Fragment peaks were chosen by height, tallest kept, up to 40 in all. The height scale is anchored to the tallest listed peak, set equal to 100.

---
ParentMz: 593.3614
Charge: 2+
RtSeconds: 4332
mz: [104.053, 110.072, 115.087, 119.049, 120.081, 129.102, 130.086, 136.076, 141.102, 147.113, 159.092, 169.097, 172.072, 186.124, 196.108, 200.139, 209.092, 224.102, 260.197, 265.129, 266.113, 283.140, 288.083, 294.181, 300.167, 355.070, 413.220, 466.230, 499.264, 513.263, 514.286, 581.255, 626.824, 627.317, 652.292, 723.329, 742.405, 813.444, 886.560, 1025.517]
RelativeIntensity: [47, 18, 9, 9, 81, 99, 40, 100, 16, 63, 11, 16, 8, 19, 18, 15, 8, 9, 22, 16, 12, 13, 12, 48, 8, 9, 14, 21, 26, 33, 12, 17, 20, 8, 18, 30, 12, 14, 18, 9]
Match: [+57.0215]-NKSEILALLK
Probability: 60%
Not ruled out: NK[+57.0215]SEILALLK (25%)
The doubt is over which residue is modified.
Measured neutral mass: 1184.708 Da
Annotation, assuming the first:
129.102,y1-H2O
147.113,y1
130.086,y1-NH3
260.197,y2
886.560,y8
813.444,b7
283.140,b2-NH3
742.405,b6
172.072,b1
300.167,b2

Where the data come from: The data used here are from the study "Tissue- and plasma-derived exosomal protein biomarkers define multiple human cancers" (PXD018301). Species listed for the study: Homo sapiens and Mus musculus. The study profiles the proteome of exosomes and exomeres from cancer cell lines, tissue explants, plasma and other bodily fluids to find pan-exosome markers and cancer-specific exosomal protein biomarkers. Experimental condition: strain: Pan02 (pancreatic cancer cell line); material: exosomes from cell culture supernatant; extract: sequential ultracentrifugation, tryptic digest. Cleavage enzyme: trypsin. Fragmentation mode: HCD.